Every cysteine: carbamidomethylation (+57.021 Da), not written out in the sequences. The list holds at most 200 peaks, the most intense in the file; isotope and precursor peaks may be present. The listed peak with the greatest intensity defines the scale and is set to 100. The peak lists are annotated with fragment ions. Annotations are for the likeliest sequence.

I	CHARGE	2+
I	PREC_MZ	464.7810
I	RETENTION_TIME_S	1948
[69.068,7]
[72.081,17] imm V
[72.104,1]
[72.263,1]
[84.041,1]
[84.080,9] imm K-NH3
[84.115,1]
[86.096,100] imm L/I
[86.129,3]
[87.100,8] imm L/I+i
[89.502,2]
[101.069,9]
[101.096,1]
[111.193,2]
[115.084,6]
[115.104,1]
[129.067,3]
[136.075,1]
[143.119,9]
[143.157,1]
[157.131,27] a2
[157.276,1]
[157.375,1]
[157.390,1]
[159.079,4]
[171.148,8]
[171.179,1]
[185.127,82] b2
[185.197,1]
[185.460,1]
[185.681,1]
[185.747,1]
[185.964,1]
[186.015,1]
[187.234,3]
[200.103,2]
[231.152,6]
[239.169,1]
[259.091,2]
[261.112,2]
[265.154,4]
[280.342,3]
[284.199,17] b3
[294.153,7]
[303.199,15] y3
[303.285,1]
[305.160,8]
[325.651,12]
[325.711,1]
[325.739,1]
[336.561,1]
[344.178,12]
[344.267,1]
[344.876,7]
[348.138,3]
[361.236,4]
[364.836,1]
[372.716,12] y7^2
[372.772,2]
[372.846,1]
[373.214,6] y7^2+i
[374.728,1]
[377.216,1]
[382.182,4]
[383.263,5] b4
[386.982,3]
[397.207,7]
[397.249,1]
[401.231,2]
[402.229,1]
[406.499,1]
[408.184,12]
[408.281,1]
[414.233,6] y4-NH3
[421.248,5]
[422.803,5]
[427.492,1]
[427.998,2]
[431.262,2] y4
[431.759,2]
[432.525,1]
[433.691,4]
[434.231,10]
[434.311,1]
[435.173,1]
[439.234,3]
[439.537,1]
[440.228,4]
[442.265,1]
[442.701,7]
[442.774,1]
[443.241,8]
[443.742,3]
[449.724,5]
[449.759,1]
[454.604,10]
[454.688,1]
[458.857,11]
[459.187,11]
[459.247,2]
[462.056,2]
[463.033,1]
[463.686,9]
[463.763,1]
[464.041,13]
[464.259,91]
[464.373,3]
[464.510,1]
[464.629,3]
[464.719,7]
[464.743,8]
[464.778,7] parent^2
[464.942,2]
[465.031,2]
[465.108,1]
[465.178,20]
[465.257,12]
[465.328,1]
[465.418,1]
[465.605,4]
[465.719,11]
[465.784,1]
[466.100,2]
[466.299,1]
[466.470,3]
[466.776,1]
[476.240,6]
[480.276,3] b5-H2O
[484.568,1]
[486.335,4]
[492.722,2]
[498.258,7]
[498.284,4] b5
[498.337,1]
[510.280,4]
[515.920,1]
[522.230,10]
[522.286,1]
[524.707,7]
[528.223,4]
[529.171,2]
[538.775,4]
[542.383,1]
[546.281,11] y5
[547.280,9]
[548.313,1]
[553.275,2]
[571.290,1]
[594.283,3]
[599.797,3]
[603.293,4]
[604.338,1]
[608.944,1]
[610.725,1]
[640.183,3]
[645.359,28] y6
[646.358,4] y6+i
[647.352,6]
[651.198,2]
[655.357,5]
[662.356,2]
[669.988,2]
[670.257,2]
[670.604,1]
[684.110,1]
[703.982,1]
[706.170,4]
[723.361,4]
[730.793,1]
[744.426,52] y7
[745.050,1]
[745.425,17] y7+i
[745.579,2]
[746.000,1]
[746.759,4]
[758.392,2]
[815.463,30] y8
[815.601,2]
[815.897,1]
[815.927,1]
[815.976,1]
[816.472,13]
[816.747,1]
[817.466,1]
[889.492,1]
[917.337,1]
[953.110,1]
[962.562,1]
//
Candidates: {"IAVVDQGVK": 0.99}
PTMs: none
Calculated monoisotopic mass: 927.5389 Da
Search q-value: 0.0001
Source protein: Halolysin (hly, I3R794)
Species: Haloferax mediterranei
Precursor neutral mass: 927.547 Da

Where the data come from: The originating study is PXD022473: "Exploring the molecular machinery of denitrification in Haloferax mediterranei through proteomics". Sample species: Haloferax mediterranei ATCC 33500. The digest was prepared with trypsin. Acquired with CID fragmentation.